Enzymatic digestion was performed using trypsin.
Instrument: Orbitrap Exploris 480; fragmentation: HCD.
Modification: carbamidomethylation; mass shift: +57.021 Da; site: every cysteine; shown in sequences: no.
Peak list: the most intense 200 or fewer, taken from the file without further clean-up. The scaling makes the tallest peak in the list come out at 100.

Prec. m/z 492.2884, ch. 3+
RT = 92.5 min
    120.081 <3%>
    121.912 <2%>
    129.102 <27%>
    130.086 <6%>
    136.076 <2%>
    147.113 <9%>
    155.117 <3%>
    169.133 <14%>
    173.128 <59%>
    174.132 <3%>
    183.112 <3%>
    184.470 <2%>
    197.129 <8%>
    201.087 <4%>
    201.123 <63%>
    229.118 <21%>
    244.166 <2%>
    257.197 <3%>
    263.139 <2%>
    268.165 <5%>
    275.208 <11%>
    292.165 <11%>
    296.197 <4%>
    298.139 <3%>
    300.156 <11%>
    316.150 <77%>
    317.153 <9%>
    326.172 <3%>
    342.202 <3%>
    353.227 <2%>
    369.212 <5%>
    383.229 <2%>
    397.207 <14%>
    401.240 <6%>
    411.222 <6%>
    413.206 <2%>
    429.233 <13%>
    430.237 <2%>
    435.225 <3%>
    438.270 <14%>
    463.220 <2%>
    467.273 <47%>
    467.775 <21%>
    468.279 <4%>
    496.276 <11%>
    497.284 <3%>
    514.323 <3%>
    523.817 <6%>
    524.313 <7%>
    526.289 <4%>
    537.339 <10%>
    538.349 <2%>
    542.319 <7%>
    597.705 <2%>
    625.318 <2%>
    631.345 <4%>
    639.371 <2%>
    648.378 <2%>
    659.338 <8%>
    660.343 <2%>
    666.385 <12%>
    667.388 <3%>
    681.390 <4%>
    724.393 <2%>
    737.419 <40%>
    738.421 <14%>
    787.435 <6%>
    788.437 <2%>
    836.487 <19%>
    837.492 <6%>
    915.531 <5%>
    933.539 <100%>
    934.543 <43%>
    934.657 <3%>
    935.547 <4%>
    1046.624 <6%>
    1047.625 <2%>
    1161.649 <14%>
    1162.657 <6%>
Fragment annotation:
  933.539 y_8
  316.150 int. SLD
  201.123 b_2
  173.128 a_2
  467.273 y_8^2+
  934.543 y_8 13C
  737.419 y_6
  129.102 y_1-H2O
  229.118 int. LD
  467.775 y_8^2+ 13C
  836.487 y_7
  169.133 int. PV-CO
  397.207 int. PVAE
  1161.649 y_10
  438.270 y_3
  738.421 y_6 13C
  429.233 b_4
  666.385 y_5
  300.156 int. VAE
  496.276 int. PVAEV
  275.208 y_2
  292.165 int. YK
  537.339 y_4
  317.153 int. SLD 13C
  147.113 y_1
  659.338 int. PVAEVY
  197.129 int. PV
  524.313 b_5-H2O
  542.319 b_5
  1046.624 y_9
  401.240 a_4
  1162.657 y_10 13C
  523.817 y_9^2+
  837.492 y_7 13C
  130.086 y_1-NH3
  411.222 b_4-H2O
  268.165 int. PVA
  915.531 y_8-H2O
  369.212 y_6^2+
  681.390 y_12^2+
  296.197 b_3-H2O
  468.279 y_8^2+ 13C2
  201.087 int. AE
  935.547 y_8 13C2
  183.112 b_2-H2O
  514.323 a_5
  342.202 int. LDL
  326.172 int. DLP
  497.284 int. PVAEV 13C
  257.197 y_2-H2O
  667.388 y_5 13C
  298.139 int. SLD-H2O
  174.132 a_2 13C
  136.076 imm. Y
  430.237 b_4 13C
  639.371 b_6
  463.220 int. AEVY
  1047.625 y_9 13C
  660.343 int. PVAEVY 13C
  263.139 int. VY
ID: ISLDLPVAEVYKK, confident, 99%
Formula: C69H115N15O20; Share of listed intensity explained: 94%; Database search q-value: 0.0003